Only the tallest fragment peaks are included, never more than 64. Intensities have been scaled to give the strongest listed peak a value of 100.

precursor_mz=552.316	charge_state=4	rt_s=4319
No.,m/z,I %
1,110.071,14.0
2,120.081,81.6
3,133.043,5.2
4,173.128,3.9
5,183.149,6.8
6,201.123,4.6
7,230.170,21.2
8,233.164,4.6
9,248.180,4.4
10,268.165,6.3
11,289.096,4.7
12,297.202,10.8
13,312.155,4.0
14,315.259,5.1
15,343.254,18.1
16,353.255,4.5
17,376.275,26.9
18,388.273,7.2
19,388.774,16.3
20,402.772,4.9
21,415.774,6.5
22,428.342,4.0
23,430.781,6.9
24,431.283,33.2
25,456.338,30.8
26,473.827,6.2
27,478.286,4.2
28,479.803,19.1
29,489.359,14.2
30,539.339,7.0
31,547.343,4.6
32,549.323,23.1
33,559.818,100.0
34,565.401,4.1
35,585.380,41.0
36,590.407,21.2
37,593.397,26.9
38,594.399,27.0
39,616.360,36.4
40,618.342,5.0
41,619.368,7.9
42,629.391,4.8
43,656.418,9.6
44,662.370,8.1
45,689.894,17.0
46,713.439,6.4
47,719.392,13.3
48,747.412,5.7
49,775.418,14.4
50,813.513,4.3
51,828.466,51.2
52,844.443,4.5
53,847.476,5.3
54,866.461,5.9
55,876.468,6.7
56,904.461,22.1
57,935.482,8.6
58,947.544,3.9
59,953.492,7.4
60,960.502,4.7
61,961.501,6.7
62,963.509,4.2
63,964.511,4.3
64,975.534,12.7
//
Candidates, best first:
1) [TMT6plex]-LLEAGDFIC[Carbamidomethyl]QALNRK[TMT6plex] (confident, 99%)
PTMs: a TMT 6/10/11-plex tag on the N-terminus, carbamidomethylation on C9 and a TMT 6/10/11-plex tag on K15
Molecular formula: C92[13C]8H166N24[15N]2O27S
Calculated mass: 2205.2346 Da
Bonds covered: 11 of 14
Source protein: Hydroxymethylglutaryl-CoA lyase, mitochondrial (Hmgcl, P38060)
Residues: 299-313
Organism: Mus musculus
Observed mass: 2205.235 Da
Order not shown by the fragments: A11-R14
Peaks accounted for: [(376.28, "y1"), (415.77, "y5 2+"), (479.80, "y6 2+"), (559.82, "y7 2+"), (616.36, "y8 2+"), (689.89, "y9 2+"), (747.41, "y10 2+"), (343.25, "b1"), (456.34, "b2"), (585.38, "b3"), (656.42, "b4"), (713.44, "b5"), (828.47, "b6"), (975.53, "b7"), (629.39, "y3-NH3"), (813.51, "y5-NH3"), (315.26, "a1"), (428.34, "a2"), (947.54, "a7"), (289.10, "int(C[Carbamidomethyl]Q)"), (120.08, "imm F"), (133.04, "imm C(cam)"), (230.17, "tag ion")]

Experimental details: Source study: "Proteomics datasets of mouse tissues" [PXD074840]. The sample analysed here came from Mus musculus. Conditions of this sample: strain: C57BL/6N; sex: male and female mixed in TMT set. Protease for the digest: trypsin. MS/MS on Orbitrap Exploris 240, fragmentation by HCD.